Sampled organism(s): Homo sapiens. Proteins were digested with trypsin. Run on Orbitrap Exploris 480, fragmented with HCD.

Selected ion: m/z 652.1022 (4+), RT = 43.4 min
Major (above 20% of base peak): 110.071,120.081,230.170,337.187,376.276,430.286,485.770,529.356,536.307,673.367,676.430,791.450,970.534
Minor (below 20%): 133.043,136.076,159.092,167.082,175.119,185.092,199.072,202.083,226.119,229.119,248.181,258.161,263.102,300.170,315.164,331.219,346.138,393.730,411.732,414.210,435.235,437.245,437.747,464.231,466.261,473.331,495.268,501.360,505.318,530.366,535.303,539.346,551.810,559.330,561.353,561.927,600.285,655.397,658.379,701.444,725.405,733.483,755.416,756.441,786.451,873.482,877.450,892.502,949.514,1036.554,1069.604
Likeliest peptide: [+229.1629]-TVVFDTGSSNLWVPSIHC[+57.0215]K[+229.1629] (prob. 99%)
Molecular formula: C112[13C]8H187N27[15N]2O33S
Precursor error: +0.8 ppm
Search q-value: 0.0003
Protein: Cathepsin D (CTSD, P07339)
Protein positions: 93-111
Order taken from the database: S9-W12
Explained peaks: Imm-H 110.071 | Imm-F 120.081 | Imm-C(cam) 133.043 | Imm-W 159.092 | int. PS-18 167.082 | int. PS 185.092 | int. SN 202.083 | intact tag 230.170 | int. FD 263.102 | int. LW 300.170 | int. SNL 315.164 | b1 331.219 | y3^2+ 337.187 | int. GSSN 346.138 | y1 376.276 | y4^2+ 393.730 | b2 430.286 | int. PSIH 435.235 | y5^2+ 437.245 | y5^2+ isotope 437.747 | y6^2+ 485.770 | a3 501.360 | b3 529.356 | y7^2+ 535.303 | y2 536.307 | y3 673.367 | b4 676.430 | y4 786.451 | b5 791.450 | y5 873.482 | b6 892.502 | b7 949.514 | y6 970.534 | b8 1036.554 | y7 1069.604